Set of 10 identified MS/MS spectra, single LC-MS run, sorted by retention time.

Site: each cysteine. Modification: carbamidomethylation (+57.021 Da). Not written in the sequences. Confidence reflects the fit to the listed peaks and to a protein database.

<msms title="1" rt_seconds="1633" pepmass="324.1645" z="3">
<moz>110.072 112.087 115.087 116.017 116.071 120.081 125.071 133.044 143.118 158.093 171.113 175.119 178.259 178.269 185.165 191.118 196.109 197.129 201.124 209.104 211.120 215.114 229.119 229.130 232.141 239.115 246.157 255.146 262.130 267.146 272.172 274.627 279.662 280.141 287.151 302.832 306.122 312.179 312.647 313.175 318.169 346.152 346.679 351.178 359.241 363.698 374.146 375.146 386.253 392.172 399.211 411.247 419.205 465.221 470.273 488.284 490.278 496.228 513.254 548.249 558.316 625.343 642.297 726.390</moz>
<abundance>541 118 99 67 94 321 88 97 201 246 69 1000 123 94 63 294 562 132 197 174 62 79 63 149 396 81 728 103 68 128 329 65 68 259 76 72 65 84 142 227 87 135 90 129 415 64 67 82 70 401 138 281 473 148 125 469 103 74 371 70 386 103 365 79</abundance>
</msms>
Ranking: {"M(+15.99)PTHEIAR": "almost certain, 99%"}
Mods: oxidation on M1
Elemental formula: C40H67N13O13S
Cleavages seen: 6 of 7
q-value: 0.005
Order not shown by the fragments: M1-P2
Identified fragments:
- 110.072: Imm-H
- 112.087: Imm-R-NH3
- 158.093: y1-NH3
- 175.119: y1
- 229.130: y2-NH3
- 246.157: y2
- 302.832: precursor-CH4SO^3
- 313.175: y5^2
- 359.241: y3
- 363.698: y6^2
- 419.205: b4-CH4SO
- 470.273: y4-H2O
- 488.284: y4
- 548.249: b5-CH4SO
- 625.343: y5
- 726.390: y6

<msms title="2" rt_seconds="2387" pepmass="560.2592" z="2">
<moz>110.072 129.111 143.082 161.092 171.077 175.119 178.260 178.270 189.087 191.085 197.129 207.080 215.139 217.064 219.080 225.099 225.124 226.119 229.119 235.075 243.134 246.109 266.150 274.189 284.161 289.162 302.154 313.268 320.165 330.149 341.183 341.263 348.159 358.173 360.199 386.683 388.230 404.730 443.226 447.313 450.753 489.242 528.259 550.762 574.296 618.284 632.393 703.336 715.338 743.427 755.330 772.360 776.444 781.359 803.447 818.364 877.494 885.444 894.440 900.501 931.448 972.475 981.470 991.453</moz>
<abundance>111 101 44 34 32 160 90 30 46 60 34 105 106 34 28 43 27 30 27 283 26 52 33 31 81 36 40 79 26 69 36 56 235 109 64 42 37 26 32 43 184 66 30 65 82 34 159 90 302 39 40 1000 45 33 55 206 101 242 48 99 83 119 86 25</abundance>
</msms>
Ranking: {"M(+15.99)SIGPEEANR": "almost certain, 99%"}
Mods: oxidation on M1
Elemental formula: C44H74N14O18S
Cleavages seen: 9 of 9
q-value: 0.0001
Order not shown by the fragments: none
Identified fragments:
- 171.077: b2-CH4SO
- 175.119: y1
- 207.080: a2
- 217.064: b2-H2O
- 235.075: b2
- 284.161: b3-CH4SO
- 289.162: y2
- 320.165: a3
- 330.149: b3-H2O
- 341.183: b4-CH4SO
- 348.159: b3
- 358.173: y6^2
- 360.199: y3
- 386.683: y7^2
- 443.226: y8^2
- 489.242: y4
- 528.259: precursor-CH4SO^2
- 618.284: y5
- 715.338: y6
- 755.330: y7-NH3
- 772.360: y7
- 885.444: y8
- 972.475: y9

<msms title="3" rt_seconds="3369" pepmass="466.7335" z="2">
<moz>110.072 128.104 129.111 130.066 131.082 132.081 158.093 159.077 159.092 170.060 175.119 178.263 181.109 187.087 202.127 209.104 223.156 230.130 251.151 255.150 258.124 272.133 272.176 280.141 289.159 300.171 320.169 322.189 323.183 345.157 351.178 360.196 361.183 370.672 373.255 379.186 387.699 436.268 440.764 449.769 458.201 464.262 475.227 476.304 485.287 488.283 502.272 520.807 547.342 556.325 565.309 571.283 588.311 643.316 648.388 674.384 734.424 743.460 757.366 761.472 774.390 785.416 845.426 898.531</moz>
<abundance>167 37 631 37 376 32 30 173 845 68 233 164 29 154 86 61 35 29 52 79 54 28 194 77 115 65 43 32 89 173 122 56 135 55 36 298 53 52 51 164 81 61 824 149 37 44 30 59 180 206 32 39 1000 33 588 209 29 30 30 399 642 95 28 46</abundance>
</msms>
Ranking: {"SAWLNGER": "almost certain, 99%"}
Mods: none
Elemental formula: C40H61N13O13
Cleavages seen: 6 of 7
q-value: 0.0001
Order not shown by the fragments: G6-E7
Identified fragments:
- 131.082: a2
- 158.093: y1-NH3
- 159.077: b2
- 159.092: Imm-W
- 175.119: y1
- 230.130: internal-AW-CO
- 258.124: internal-AW
- 272.176: internal-WL-CO
- 300.171: internal-WL
- 345.157: b3
- 361.183: y3
- 379.186: y6-NH3^2
- 387.699: y6^2
- 458.201: y4-NH3
- 475.227: y4
- 571.283: y5-NH3
- 588.311: y5
- 757.366: y6-NH3
- 774.390: y6
- 845.426: y7

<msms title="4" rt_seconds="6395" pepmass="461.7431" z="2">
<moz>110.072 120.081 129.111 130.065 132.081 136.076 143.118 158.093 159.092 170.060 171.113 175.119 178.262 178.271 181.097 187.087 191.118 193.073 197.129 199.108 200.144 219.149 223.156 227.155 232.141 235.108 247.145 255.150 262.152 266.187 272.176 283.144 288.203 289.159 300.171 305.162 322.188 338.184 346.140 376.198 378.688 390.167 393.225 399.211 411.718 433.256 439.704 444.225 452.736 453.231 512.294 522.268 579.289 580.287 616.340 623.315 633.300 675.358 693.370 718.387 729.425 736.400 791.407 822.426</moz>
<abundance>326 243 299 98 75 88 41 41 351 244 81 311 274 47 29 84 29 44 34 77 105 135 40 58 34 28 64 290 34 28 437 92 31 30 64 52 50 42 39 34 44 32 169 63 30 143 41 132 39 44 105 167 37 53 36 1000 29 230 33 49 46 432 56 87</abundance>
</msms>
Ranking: {"WLTEAFR": "almost certain, 99%"}
Mods: none
Elemental formula: C44H63N11O11
Cleavages seen: 6 of 6
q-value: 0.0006
Order not shown by the fragments: none
Identified fragments:
- 120.081: Imm-F
- 158.093: y1-NH3
- 159.092: Imm-W
- 175.119: y1
- 272.176: a2
- 300.171: b2
- 305.162: y2-NH3
- 322.188: y2
- 376.198: y3-NH3
- 393.225: y3
- 452.736: precursor-H2O^2
- 453.231: precursor-NH3^2
- 522.268: y4
- 623.315: y5
- 718.387: y6-H2O
- 736.400: y6

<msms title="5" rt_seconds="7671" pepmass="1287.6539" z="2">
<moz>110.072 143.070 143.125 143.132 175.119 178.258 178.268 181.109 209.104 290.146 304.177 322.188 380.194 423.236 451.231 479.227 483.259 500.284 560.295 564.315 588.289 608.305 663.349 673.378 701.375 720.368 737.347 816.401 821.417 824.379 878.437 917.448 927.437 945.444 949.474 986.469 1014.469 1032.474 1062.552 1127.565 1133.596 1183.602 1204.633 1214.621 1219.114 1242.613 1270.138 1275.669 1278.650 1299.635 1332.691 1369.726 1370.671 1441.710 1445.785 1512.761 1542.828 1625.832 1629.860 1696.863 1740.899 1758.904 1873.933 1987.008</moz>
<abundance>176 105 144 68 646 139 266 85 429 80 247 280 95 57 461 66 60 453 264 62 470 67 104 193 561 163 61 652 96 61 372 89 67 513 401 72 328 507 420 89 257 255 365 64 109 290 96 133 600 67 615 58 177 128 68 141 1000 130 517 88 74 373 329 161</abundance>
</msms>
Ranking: {"HAIEHLDESPIGAAALAGTGYPIDR": "almost certain, 99%"}
Mods: none
Elemental formula: C113H176N32O37
Cleavages seen: 23 of 24
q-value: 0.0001
Order not shown by the fragments: P22-I23
Identified fragments:
- 110.072: Imm-H
- 175.119: y1
- 181.109: a2
- 209.104: b2
- 290.146: y2
- 304.177: b3-H2O
- 322.188: b3
- 380.194: internal-IEH
- 423.236: a4
- 451.231: b4
- 483.259: y4-NH3
- 500.284: y4
- 560.295: a5
- 588.289: b5
- 663.349: y5
- 673.378: a6
- 701.375: b6
- 720.368: y6
- 816.401: b7
- 821.417: y7
- 878.437: y8
- 917.448: a8
- 927.437: b8-H2O
- 945.444: b8
- 949.474: y9
- 1014.469: b9-H2O
- 1032.474: b9
- 1062.552: y10
- 1133.596: y11
- 1183.602: y23^2
- 1204.633: y12
- 1214.621: a11
- 1219.114: y24^2
- 1242.613: b11
- 1275.669: y13
- 1278.650: precursor-H2O^2
- 1299.635: b12
- 1332.691: y14
- 1370.671: b13
- 1441.710: b14
- 1445.785: y15
- 1542.828: y16
- 1625.832: b16
- 1629.860: y17
- 1696.863: b17
- 1740.899: y18-H2O
- 1758.904: y18
- 1873.933: y19
- 1987.008: y20

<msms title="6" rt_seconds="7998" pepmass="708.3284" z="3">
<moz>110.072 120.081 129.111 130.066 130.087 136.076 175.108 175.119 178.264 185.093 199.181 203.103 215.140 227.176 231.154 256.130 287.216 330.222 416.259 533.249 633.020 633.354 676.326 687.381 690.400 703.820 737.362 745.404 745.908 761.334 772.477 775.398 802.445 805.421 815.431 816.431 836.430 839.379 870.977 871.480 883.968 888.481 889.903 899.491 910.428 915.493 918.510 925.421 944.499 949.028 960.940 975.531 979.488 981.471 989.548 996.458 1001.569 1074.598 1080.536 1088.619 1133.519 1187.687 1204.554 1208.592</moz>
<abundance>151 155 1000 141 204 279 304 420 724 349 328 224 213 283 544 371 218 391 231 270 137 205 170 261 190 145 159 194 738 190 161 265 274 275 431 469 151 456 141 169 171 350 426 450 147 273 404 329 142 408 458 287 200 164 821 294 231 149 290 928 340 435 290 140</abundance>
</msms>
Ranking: {"TTAATGVDAMAHCVEAFTNR": "almost certain, 99%"}
Mods: only the fixed ones
Elemental formula: C87H139N27O31S2
Cleavages seen: 12 of 19
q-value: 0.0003
Order not shown by the fragments: G6-V7, A9-M10, E15-N19
Identified fragments:
- 110.072: Imm-H
- 120.081: Imm-F
- 175.108: a2
- 175.119: y1
- 185.093: b2-H2O
- 203.103: b2
- 256.130: b3-H2O
- 703.820: y12^2
- 737.362: y6
- 761.334: y13^2
- 836.430: y7
- 839.379: y15^2
- 889.903: y16^2
- 925.421: y17^2
- 960.940: y18^2
- 996.458: y8
- 1133.519: y9
- 1204.554: y10

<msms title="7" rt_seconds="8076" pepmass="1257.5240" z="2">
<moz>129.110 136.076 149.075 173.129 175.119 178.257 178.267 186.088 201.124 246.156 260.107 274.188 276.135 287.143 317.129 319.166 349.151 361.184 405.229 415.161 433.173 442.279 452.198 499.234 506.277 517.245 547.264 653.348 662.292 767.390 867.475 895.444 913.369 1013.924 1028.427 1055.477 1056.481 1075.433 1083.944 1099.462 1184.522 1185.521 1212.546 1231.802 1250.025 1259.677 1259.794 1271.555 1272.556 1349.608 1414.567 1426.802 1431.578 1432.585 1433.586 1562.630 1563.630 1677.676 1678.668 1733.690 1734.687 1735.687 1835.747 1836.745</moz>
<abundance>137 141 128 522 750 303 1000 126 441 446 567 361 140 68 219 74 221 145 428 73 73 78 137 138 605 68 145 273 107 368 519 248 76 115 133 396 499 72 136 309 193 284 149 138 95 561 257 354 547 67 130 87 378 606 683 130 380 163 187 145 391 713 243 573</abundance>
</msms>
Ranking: {"SIMQGYTGNMCSECQNFTMVR": "almost certain, 99%"}
Mods: only the fixed ones
Elemental formula: C101H160N30O35S5
Cleavages seen: 15 of 20
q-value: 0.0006
Order not shown by the fragments: S1-I2, M3-G5, Y6-T7, G8-N9
Identified fragments:
- 136.076: Imm-Y
- 173.129: a2
- 175.119: y1
- 201.124: b2
- 274.188: y2
- 317.129: internal-MQG
- 349.151: internal-QGY
- 405.229: y3
- 499.234: b5-H2O
- 506.277: y4
- 517.245: b5
- 653.348: y5
- 662.292: b6-H2O
- 767.390: y6
- 895.444: y7
- 1055.477: y8
- 1056.481: y8 M+1
- 1184.522: y9
- 1271.555: y10
- 1272.556: y10 M+1
- 1414.567: y11-NH3
- 1431.578: y11
- 1432.585: y11 M+1
- 1433.586: y11 M+2
- 1562.630: y12
- 1733.690: y14

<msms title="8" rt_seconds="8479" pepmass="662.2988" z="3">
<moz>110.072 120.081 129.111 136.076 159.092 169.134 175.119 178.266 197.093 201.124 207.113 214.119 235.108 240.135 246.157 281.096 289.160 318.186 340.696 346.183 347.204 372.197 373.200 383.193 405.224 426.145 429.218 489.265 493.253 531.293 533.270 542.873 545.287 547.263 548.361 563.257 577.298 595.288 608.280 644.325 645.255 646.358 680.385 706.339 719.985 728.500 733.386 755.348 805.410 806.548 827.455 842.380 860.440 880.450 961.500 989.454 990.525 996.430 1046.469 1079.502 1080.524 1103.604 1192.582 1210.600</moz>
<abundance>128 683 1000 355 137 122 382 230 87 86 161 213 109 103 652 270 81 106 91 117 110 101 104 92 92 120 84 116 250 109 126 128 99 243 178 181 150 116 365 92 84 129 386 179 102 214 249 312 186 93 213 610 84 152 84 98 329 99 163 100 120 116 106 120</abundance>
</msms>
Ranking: {"VNPVADNNDGFSFDFNGR": "almost certain, 99%"}
Mods: none
Elemental formula: C86H121N25O30
Cleavages seen: 9 of 17
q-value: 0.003
Order not shown by the fragments: V1-N2, P3-D9, N16-G17
Identified fragments:
- 120.081: Imm-F
- 175.119: y1
- 197.093: b2-NH3
- 214.119: b2
- 346.183: y3
- 383.193: internal-PVAD
- 493.253: y4
- 608.280: y5
- 755.348: y6
- 842.380: y7
- 989.454: y8
- 1046.469: y9

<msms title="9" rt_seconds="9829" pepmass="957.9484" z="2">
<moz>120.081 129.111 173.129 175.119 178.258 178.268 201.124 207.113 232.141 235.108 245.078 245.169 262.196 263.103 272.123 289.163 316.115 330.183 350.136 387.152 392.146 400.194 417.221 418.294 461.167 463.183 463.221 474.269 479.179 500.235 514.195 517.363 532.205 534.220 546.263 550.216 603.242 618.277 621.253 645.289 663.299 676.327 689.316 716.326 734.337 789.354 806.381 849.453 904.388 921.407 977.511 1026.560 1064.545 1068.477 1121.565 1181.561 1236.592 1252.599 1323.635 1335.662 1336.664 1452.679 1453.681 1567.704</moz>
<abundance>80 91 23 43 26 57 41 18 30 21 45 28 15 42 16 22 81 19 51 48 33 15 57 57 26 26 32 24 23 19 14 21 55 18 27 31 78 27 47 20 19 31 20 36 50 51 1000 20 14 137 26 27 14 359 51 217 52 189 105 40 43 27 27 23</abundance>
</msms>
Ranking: {"LSFDEAAIFDPYEQNR": "almost certain, 99%"}
Mods: none
Elemental formula: C86H123N21O29
Cleavages seen: 13 of 15
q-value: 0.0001
Order not shown by the fragments: L1-S2, P11-Y12
Identified fragments:
- 120.081: Imm-F
- 173.129: a2
- 175.119: y1
- 201.124: b2
- 207.113: internal-SF-CO
- 235.108: internal-SF
- 245.078: internal-DE
- 263.103: internal-FD
- 272.123: internal-EAA
- 289.163: y2
- 316.115: internal-DEA
- 330.183: b3-H2O
- 350.136: internal-SFD
- 387.152: internal-DEAA
- 392.146: internal-FDE
- 400.194: y3-NH3
- 417.221: y3
- 463.183: internal-FDEA
- 463.221: b4
- 479.179: internal-SFDE
- 546.263: y4
- 645.289: b6-H2O
- 663.299: b6
- 716.326: b7-H2O
- 734.337: b7
- 789.354: y6-NH3
- 806.381: y6
- 904.388: y7-NH3
- 921.407: y7
- 1068.477: y8
- 1181.561: y9
- 1252.599: y10
- 1323.635: y11
- 1452.679: y12
- 1453.681: y12 M+1
- 1567.704: y13

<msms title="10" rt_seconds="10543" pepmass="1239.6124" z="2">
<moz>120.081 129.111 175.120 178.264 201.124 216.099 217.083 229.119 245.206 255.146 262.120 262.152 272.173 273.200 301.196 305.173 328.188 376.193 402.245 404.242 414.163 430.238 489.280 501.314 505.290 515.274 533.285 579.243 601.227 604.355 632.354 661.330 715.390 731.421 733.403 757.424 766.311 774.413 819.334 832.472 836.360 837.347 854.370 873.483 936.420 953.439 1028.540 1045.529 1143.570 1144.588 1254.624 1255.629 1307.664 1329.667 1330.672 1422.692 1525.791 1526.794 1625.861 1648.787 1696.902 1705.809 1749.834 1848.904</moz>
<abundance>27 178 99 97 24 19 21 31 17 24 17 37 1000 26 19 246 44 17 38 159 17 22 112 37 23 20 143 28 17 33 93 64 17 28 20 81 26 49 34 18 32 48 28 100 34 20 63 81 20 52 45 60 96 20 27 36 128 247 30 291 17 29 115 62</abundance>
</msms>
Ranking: {"TDTNFGFAVPVSVDGVDGSILDPR": "highly likely, 90%"}
Mods: none
Elemental formula: C109H168N28O38
Cleavages seen: 10 of 23
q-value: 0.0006
Order not shown by the fragments: T1-D2, T3-F5, G6-A8, P10-V11, S12-V13, G15-D17, G18-D22
Identified fragments:
- 120.081: Imm-F
- 175.120: y1
- 217.083: b2
- 255.146: y2-NH3
- 272.173: y2
- 414.163: b4-H2O
- 579.243: b5
- 757.424: y7
- 766.311: b7-NH3
- 836.360: b8-H2O
- 837.347: b8-NH3
- 854.370: b8
- 936.420: b9-NH3
- 953.439: b9
- 1028.540: y10
- 1143.570: y11
- 1329.667: y13
- 1330.672: y13 M+1
- 1525.791: y15

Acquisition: Taxonomy: Rhizobium etli CFN 42. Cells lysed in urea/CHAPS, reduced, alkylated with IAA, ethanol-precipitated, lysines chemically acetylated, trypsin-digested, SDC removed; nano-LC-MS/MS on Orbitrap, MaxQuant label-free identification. Sample details: strain: CFN42; material: free-living cells; setting: free-living culture; time: 6 h growth; medium: minimal medium with ammonium chloride and succinate. Enzyme: trypsin. Instrument and fragmentation method: LTQ, HCD.